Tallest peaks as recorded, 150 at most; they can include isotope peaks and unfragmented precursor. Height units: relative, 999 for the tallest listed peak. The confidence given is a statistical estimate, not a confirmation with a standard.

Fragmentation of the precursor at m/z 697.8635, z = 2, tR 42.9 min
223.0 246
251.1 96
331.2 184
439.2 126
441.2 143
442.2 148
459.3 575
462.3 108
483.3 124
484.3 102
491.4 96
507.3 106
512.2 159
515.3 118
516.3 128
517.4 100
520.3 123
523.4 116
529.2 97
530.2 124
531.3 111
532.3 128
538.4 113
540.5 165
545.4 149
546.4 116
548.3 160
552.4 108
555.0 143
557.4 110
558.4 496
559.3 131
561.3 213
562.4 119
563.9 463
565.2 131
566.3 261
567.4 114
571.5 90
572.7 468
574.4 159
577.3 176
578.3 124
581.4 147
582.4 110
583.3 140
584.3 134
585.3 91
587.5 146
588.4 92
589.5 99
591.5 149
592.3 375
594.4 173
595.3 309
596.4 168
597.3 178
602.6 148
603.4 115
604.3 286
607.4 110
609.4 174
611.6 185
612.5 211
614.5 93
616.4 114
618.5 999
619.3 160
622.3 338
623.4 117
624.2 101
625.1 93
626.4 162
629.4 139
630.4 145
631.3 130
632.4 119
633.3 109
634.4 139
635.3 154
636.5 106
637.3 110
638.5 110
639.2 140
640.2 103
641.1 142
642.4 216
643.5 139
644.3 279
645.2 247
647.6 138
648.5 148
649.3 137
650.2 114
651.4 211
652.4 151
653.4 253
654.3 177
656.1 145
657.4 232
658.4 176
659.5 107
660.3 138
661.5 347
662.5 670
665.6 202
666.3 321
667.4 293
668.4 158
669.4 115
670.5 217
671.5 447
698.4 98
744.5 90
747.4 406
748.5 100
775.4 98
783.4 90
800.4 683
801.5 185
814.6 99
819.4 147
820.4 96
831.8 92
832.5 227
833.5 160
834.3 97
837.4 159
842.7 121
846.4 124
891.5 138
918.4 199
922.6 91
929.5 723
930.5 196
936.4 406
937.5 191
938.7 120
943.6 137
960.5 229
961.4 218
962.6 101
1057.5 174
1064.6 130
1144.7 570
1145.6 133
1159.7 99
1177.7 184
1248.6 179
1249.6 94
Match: SYSQEDLIQIAK [confident, 99%]
Formula: C61H99N15O22
Precursor error: +2.5 ppm
Matched intensity: 22%
Cleavages seen: 8 of 11
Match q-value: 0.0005
Measured neutral mass: 1393.712 Da
Stretches of unproven order: S1-Y2, D6-I8
Annotation:
331.2 → y3+ +IAK
459.3 → y4+ +Q
800.4 → y7+ +DLI
929.5 → y8+ +E
1057.5 → y9+ +Q
1144.7 → y10+ +S
572.7 → y10++
251.1 → b2+ +SY
595.3 → b5+ +SQE
936.4 → b8+ +DLI
1064.6 → b9+ +Q
1177.7 → b10+ +I
1248.6 → b11+ +A
577.3 → b5-H2O+
918.4 → b8-H2O+
223.0 → a2+
801.5 → y7+ iso1
930.5 → y8+ iso1
937.5 → b8+ iso1
1145.6 → y10+ iso1
1249.6 → b11+ iso1

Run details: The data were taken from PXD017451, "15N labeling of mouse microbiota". Conditions of this sample: organism: Mus musculus gut microbiota; material: stool; treatment: 15N-labelled diet; mixture: labelled sample plus unlabelled day 0 reference. Peptides were generated by digestion with trypsin. For these measurements the instrument was LTQ Orbitrap Elite and fragmentation was done by CID. Fragment masses are of low resolution, good to about 0.5 m/z.